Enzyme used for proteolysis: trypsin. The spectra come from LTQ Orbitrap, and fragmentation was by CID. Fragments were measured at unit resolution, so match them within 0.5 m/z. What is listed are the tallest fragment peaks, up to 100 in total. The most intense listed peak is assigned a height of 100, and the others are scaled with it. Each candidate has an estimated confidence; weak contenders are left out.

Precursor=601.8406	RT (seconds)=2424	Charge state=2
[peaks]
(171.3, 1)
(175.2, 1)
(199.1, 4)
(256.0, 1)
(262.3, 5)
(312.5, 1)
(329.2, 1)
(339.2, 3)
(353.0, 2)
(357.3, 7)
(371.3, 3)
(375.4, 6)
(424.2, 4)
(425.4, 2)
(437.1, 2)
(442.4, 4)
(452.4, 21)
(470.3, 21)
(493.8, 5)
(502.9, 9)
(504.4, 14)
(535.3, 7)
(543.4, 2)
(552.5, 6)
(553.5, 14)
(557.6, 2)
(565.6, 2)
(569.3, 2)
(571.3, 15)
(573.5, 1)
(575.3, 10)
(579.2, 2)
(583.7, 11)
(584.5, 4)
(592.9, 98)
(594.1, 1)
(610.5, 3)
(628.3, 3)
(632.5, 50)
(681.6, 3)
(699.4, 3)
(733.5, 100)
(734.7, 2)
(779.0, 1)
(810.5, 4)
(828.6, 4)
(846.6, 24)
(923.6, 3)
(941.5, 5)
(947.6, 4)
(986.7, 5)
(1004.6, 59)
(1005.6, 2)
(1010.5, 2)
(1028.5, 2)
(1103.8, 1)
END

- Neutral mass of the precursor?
  Take the m/z, subtract 1.00728, multiply what remains by 2, and you get 1201.667 Da.

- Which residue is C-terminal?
  Arginine, symbol R.

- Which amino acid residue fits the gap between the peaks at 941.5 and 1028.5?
  Spacing 87.0 -> serine (S), residue mass 87.0.

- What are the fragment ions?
  733.5: y7; 592.9: prec-H2O(2+); 1004.6: y10; 632.5: y6; 846.6: y8; 452.4: b5-H2O; 470.3: b5; 571.3: b6; 553.5: b6-H2O; 504.4: y4; 575.3: y5; 502.9: y10(2+); 375.4: y3; 552.5: y11(2+); 941.5: b10; 262.3: y2; 986.7: y10-H2O; 947.6: y9; 810.5: b9-H2O; 199.1: b2; 442.4: a5; 339.2: b4-H2O; 628.3: b7; 923.6: b10-H2O; 681.6: b8-H2O; 610.5: b7-H2O; 699.4: b8; 1028.5: b11; 1010.5: b11-H2O; 734.7: y7+i; 1005.6: y10+i; 175.2: y1

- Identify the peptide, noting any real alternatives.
  VVGTITGAEISR
Reliability: 99%

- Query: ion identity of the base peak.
  What appears at m/z 733.5 is y7, namely the last 7 residues (TGAEISR), charge 1+.